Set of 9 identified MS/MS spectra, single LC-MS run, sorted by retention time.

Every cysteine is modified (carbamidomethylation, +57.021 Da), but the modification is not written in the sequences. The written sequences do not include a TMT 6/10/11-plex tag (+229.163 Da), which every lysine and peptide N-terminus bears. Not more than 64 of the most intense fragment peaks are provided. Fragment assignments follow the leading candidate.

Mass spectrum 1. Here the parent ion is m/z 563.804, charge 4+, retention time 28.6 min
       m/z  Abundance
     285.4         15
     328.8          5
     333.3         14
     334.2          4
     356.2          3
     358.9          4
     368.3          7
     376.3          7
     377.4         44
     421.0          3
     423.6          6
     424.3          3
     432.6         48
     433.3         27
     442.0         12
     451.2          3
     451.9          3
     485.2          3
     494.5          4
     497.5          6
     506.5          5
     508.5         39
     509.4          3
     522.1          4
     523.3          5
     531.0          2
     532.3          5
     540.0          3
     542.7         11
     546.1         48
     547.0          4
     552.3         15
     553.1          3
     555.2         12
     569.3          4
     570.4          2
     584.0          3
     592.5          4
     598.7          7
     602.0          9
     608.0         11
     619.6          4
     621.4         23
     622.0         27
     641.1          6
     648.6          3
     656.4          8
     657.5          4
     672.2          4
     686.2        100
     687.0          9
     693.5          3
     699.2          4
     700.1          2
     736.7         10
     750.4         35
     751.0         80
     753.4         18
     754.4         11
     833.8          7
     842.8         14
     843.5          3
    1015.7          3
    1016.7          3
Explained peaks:
333.3,y3 +TGR
432.6,y4 +V
569.3,y5 +H
285.4,y5²⁺
656.4,y6 +S
753.4,y7 +P
377.4,y7²⁺
442.0,y8²⁺ +E
506.5,y9²⁺ +E
619.6,y11²⁺ +PE
1015.7,b5
508.5,b5²⁺
621.4,b7²⁺ +PE
686.2,b8²⁺ +E
750.4,b9²⁺ +E
842.8,b11²⁺ +PS
608.0,b12³⁺ +H
552.3,y5-NH3
553.1,y5-NH3+i
657.5,y6+i
754.4,y7+i
Rank 1: KEEGLPEEEPSHVTGR [99%]
Calculated mass: 2251.1850 Da | Bonds covered: 8 of 15 | Source protein: Zinc finger protein 8 (ZNF8, P17098) | Organism: Homo sapiens | Order not fixed by the main ion series: K1-L5, P6-E7, T14-R16

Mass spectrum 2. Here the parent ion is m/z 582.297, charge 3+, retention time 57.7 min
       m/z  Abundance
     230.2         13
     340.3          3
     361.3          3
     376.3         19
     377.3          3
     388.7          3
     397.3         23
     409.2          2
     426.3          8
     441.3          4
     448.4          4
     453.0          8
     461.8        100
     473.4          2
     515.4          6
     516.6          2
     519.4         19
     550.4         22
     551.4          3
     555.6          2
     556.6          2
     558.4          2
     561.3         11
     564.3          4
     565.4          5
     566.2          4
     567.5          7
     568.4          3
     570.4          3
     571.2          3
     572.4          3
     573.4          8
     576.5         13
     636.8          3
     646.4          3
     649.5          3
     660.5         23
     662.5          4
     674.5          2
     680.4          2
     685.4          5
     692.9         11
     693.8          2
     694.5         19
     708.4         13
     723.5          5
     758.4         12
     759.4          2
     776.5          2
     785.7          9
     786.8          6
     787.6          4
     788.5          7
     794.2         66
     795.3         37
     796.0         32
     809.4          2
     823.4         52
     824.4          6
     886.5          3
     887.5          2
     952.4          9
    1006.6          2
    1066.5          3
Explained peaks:
376.3,y1 +K
397.3,y4²⁺ +NFR
461.8,y5²⁺ +E
519.4,y6²⁺ +D
649.5,y8²⁺ +ME
692.9,y9²⁺ +S
361.3,b1 +M
448.4,b2 +S
708.4,b4 +ME
823.4,b5 +D
952.4,b6 +E
1066.5,b7 +N
685.4,b9²⁺ +FR
515.4,y2-NH3
662.5,y3-NH3
776.5,y4-NH3
453.0,y5-H2O²⁺
561.3,b3-H2O
576.5,parent-H2O³⁺
377.3,y1+i
516.6,y2-NH3+i
824.4,b5+i
Rank 1: MSMEDENFRK [99%]
Calculated mass: 1743.8690 Da | Bonds covered: 7 of 9 | Source protein: Zinc finger CCCH domain-containing protein 14 (ZC3H14, Q6PJT7) | Organism: Homo sapiens | Order not fixed by the main ion series: M3-E4, F8-R9

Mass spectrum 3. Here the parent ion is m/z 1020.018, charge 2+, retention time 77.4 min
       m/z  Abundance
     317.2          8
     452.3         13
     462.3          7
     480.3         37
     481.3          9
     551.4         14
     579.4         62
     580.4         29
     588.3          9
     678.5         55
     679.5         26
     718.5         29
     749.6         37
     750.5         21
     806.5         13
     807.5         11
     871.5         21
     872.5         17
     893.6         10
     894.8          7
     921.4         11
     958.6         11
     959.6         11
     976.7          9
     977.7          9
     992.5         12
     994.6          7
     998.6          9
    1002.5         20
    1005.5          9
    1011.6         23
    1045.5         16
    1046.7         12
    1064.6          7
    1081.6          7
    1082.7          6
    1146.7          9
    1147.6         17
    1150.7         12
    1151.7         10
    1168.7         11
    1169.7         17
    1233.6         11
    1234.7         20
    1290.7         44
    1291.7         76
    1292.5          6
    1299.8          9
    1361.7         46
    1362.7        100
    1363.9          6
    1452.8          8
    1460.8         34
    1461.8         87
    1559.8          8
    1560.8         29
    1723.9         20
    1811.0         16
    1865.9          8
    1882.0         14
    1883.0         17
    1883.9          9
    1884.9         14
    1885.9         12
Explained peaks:
588.3,y4
871.5,y7 +PSV
958.6,y8 +S
1045.5,y9 +S
1146.7,y10 +T
1233.6,y11 +S
1290.7,y12 +G
1361.7,y13 +A
1460.8,y14 +V
1559.8,y15 +V
317.2,b1 +S
480.3,b2 +Y
579.4,b3 +V
678.5,b4 +V
749.6,b5 +A
806.5,b6 +G
893.6,b7 +S
994.6,b8 +T
1081.6,b9 +S
1168.7,b10 +S
462.3,b2-H2O
1064.6,b9-NH3
1150.7,b10-H2O
452.3,a2
551.4,a3
481.3,b2+i
580.4,b3+i
679.5,b4+i
750.5,b5+i
894.8,b7+i
1046.7,y9+i
1151.7,b10-H2O+i
Rank 1: SYVVAGSTSSPSVSYYR [99%]
Calculated mass: 2038.0210 Da | Bonds covered: 11 of 16 | Source protein: Phosphoinositide 3-kinase regulatory subunit 4 (PIK3R4, Q99570) | Organism: Homo sapiens | Order not fixed by the main ion series: P11-V13, S14-R17

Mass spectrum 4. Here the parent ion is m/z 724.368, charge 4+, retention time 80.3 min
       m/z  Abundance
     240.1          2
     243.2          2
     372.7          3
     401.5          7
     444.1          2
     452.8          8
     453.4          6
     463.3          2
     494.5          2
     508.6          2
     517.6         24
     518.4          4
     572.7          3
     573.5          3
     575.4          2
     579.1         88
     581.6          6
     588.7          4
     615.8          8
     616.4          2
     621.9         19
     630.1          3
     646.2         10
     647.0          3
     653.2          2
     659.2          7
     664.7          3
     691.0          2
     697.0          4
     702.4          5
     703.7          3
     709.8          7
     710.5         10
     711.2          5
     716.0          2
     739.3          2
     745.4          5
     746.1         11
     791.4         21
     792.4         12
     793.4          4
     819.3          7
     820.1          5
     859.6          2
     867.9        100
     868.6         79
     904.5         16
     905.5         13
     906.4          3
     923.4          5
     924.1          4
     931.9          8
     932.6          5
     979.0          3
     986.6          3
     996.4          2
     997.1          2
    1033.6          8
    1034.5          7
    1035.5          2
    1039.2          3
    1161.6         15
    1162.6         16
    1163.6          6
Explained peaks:
646.2,y10²⁺
709.8,y11²⁺ +Q
867.9,y14²⁺ +PFA
579.1,y14³⁺
996.4,y16²⁺ +EQ
575.4,b3 +EES
791.4,b5 +SE
904.5,b6 +L
1033.6,b7 +E
517.6,b7²⁺
1161.6,b8 +Q
792.4,b5+i
Rank 1: EESSELEQPFAQDTSSVGPDRK [99%]
Calculated mass: 2893.4347 Da | Bonds covered: 7 of 21 | Order not fixed by the main ion series: E1-S3, S4-E5, P9-A11, D13-K22

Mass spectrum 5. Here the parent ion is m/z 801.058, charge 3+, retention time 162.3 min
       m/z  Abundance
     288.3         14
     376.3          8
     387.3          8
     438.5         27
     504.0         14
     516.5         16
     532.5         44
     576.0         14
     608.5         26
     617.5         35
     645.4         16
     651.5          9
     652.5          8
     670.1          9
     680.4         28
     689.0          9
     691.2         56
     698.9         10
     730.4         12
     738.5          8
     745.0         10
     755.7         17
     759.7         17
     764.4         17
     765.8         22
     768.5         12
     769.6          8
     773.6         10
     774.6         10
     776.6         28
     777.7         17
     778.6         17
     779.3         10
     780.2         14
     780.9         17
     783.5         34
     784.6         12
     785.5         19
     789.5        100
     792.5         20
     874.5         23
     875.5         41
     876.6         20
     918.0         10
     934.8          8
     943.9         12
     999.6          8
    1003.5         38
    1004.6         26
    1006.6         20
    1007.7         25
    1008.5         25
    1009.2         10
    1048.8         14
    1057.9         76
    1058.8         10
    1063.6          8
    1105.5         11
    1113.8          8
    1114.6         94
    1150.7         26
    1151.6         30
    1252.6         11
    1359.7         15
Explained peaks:
288.3,y2 +IR
387.3,y3 +V
516.5,y4 +E
874.5,y7 +DDQ
1003.5,y8 +E
670.1,y11²⁺ +STF
645.4,b4
776.6,b5 +M
875.5,b6 +V
1006.6,b7 +M
1063.6,b8 +G
532.5,b8²⁺
1057.9,b17²⁺
691.2,b11-H2O²⁺
576.0,y9²⁺ or b9²⁺
617.5,b10-H2O²⁺ or y10-H2O²⁺
1150.7,b9 or y9
777.7,b5+i
876.6,b6+i
1004.6,y8+i
Rank 1: SVTQMVMGSTFEDDQEVIR [99%]
Calculated mass: 2400.1504 Da | Bonds covered: 10 of 18 | Source protein: Cytochrome P450 20A1 (CYP20A1, Q6UW02) | Organism: Homo sapiens | Order not fixed by the main ion series: S1-Q4, S9-F11, D13-Q15, I18-R19

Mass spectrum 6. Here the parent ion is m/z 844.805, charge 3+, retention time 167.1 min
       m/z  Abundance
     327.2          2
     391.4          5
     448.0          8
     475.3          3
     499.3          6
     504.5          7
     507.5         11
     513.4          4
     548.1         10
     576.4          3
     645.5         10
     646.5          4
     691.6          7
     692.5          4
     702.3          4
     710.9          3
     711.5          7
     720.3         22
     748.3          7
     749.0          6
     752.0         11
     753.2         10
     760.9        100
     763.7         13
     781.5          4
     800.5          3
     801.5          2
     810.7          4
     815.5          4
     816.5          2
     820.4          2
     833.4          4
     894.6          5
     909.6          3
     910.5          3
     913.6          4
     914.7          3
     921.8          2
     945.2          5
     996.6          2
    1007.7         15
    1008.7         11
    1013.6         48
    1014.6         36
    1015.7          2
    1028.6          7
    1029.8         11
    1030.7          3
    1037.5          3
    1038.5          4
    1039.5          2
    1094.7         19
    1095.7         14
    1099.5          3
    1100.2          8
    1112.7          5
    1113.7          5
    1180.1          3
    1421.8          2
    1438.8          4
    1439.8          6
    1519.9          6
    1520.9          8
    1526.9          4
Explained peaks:
475.3,y4
645.5,y6 +GL
815.5,y8 +GL
1013.6,y10 +PT
507.5,y10²⁺
1112.7,y11 +V
1438.8,y14 +PTQ
720.3,y14²⁺
763.7,y15²⁺ +S
499.3,b3 +TPA
781.5,b6 +PQG
894.6,b7 +L
448.0,b7²⁺
1007.7,b8 +L
1094.7,b9 +S
1519.9,b13
760.9,b13²⁺
1029.8,b19²⁺
996.6,y10-NH3
548.1,y11-H2O²⁺ or b9²⁺
646.5,y6+i
816.5,y8+i
1008.7,b8+i
1014.6,y10+i
1095.7,b9+i
Rank 1: TPAPQGLLSPTQVPTGLGLDGQR [90%]
Calculated mass: 2531.3910 Da | Bonds covered: 10 of 22 | Source protein: CDK5 and ABL1 enzyme substrate 2 (CABLES2, Q9BTV7) | Organism: Homo sapiens | Order not fixed by the main ion series: T1-A3, P4-G6, P10-Q12, P14-T15, G16-L17, G18-L19, D20-R23

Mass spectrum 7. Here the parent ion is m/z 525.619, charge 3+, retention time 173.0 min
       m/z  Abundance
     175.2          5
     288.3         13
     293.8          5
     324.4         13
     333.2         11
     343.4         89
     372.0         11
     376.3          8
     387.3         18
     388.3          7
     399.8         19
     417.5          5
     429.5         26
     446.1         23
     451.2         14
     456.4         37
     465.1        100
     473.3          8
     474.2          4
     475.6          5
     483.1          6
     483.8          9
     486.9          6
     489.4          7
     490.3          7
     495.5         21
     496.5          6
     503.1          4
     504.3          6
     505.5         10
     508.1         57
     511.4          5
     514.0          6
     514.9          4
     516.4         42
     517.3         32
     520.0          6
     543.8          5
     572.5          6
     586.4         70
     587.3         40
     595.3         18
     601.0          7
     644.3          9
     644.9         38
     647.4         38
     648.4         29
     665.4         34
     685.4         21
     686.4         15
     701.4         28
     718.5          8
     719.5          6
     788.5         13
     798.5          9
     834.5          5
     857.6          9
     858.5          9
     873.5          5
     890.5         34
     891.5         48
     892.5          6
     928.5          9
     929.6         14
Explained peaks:
175.2,y1 +R
288.3,y2 +L
387.3,y3 +V
516.4,y4 +E
647.4,y5 +M
324.4,y5²⁺
718.5,y6 +A
417.5,y7²⁺ +D
890.5,y8 +G
446.1,y8²⁺
495.5,y9²⁺ +V
473.3,b2 +EN
586.4,b3 +I
685.4,b4 +V
343.4,b4²⁺
372.0,b5²⁺ +G
857.6,b6 +D
429.5,b6²⁺
928.5,b7 +A
465.1,b7²⁺
644.3,b10²⁺ +MEV
873.5,y8-NH3
388.3,y3+i
Rank 1: ENIVGDAMEVLR [99%]
Calculated mass: 1573.8337 Da | Bonds covered: 10 of 11 | Source protein: Probable E3 ubiquitin-protein ligase HERC4 (HERC4, Q5GLZ8) | Organism: Homo sapiens | Order not fixed by the main ion series: E1-N2

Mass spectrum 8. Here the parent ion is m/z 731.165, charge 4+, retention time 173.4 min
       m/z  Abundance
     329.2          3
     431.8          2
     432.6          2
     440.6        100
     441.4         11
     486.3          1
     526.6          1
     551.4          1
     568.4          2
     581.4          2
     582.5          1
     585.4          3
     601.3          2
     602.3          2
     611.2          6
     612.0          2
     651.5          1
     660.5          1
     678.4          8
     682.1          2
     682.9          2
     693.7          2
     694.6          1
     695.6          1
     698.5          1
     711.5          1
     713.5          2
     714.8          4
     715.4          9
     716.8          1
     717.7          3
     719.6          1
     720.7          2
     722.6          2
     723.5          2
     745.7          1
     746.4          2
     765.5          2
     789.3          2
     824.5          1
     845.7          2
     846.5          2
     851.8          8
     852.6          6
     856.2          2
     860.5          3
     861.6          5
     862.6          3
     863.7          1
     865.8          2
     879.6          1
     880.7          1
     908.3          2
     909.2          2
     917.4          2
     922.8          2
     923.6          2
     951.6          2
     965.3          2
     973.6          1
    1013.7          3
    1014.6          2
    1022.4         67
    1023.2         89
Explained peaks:
329.2,y3 +PGR
440.6,y8²⁺
585.4,b3 +QQV
1022.4,b16²⁺
581.4,y5-NH3
861.6,y8-H2O
715.4,b4-NH3
582.5,y5-NH3+i
Rank 1: QQVFIMAATNRPDIIDPAILRPGR [99%]
Calculated mass: 2920.6272 Da | Bonds covered: 3 of 23 | Source protein: Nuclear valosin-containing protein-like (NVL, O15381) | Organism: Homo sapiens | Order not fixed by the main ion series: Q1-V3, F4-D16, P17-R21, P22-R24

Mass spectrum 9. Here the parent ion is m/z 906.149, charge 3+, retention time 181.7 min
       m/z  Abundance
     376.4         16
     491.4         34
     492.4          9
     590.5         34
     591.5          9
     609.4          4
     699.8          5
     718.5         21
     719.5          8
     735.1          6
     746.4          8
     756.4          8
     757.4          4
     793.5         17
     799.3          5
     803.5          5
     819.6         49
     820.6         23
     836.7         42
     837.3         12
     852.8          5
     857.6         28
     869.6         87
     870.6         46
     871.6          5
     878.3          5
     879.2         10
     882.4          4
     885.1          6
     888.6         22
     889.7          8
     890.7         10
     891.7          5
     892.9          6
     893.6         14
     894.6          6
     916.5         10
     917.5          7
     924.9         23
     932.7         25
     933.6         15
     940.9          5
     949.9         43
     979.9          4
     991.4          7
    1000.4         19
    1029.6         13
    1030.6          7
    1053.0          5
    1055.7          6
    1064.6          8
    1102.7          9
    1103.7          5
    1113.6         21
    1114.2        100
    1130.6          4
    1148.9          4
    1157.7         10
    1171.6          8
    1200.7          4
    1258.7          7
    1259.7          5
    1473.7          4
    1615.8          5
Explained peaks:
376.4,y1 +K
491.4,y2 +D
590.5,y3 +V
718.5,y4 +Q
819.6,y5 +T
932.7,y6 +I
1102.7,y8 +GL
924.9,y15²⁺
609.4,b3 +YSE
756.4,b4 +F
869.6,b5 +L
1200.7,b8 +PSM(ox)
836.7,b13²⁺
949.9,b15²⁺ +LI
1000.4,b16²⁺ +T
1113.6,b18²⁺ +QV
1171.6,b19²⁺ +D
735.1,b11-H2O²⁺
492.4,y2+i
591.5,y3+i
719.5,y4+i
757.4,b4+i
820.6,y5+i
870.6,b5+i
933.6,y6+i
1103.7,y8+i
Rank 1: YSEFLPSM(ox)QSAQGLITQVDK [99%]
Calculated mass: 2715.4195 Da | Bonds covered: 12 of 19 | Source protein: Centromere/kinetochore protein zw10 homolog (ZW10, O43264) | Organism: Homo sapiens | Order not fixed by the main ion series: Y1-E3, P6-M8, Q9-Q12

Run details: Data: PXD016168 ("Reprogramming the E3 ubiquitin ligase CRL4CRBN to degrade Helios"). Source species: Homo sapiens. Recorded for this sample: run type: fraction series; strain: Jurkat; material: cells; health: T-cell acute lymphoblastic leukemia cell line; time: 4 hours; tmt channels: vehicle (DMSO) x3, ALV1 1 µM, ALV2 1 µM; fraction: 14. Digestion of the proteins employed trypsin. MS/MS on Orbitrap Fusion Lumos, fragmentation by CID. Fragment m/z values are accurate only to about 0.5.